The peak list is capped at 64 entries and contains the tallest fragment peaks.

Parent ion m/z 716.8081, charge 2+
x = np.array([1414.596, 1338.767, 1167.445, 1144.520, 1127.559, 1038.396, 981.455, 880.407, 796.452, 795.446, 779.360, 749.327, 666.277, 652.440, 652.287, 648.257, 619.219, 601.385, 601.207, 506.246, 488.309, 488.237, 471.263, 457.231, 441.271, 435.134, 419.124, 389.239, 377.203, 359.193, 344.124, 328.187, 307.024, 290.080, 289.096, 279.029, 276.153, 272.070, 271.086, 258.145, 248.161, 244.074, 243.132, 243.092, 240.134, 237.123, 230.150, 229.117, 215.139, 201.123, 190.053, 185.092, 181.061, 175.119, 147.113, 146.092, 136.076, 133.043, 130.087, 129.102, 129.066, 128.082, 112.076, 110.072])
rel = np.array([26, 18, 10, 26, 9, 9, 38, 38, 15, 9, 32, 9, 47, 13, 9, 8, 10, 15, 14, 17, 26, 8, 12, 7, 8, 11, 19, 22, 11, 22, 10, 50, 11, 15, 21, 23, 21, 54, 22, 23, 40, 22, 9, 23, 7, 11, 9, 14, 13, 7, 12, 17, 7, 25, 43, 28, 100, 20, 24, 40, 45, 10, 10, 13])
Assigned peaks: {"y(1)": 147.113, "y(2)": 248.161, "y(3)": 377.203, "y(4)": 506.246, "y(5)": 666.277, "y(6)": 779.360, "y(7)": 880.407, "y(8)": 981.455, "y(9)": 1144.520, "b(2)": 289.096, "y(1)-H2O": 129.102, "y(1)-NH3": 130.087, "y(2)-H2O": 230.150, "y(3)-H2O": 359.193, "y(4)-H2O": 488.237, "b(2)-H2O": 271.086, "b(2)-NH3": 272.070, "b(3)-NH3": 435.134, "b(6)-H2O": 749.327, "b(8)-H2O": 1038.396, "b(9)-H2O": 1167.445, "int. TL": 215.139, "int. C[Carbamidomethyl]E": 290.080, "int. C[Carbamidomethyl]EE": 419.124, "C(cam) immonium": 133.043, "Y immonium": 136.076}
Plausible peptides: {"QC[Carbamidomethyl]YTTLC[Carbamidomethyl]EETK": "very strong"}
Modified residues: carbamidomethylation on C2 and carbamidomethylation on C7
Molecular formula: C58H93N15O23S2
Theoretical neutral mass: 1431.6010 Da
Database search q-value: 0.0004
Neutral mass: 1431.602 Da

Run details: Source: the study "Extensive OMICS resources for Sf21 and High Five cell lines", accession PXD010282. Species in the dataset: Spodoptera frugiperda and Trichoplusia ni. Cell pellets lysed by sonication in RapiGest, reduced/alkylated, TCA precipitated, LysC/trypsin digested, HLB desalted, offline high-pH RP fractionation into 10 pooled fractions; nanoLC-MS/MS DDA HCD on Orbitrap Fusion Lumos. Recorded for this sample: strain: Sf21; material: cells; extract: tryptic peptides, high pH reversed-phase prefractionated; method: MaxQuant Andromeda peak list, HCD FTMS. Protease used: trypsin. Processing: isotope clusters collapsed and converted to charge 1; other peaks left as measured.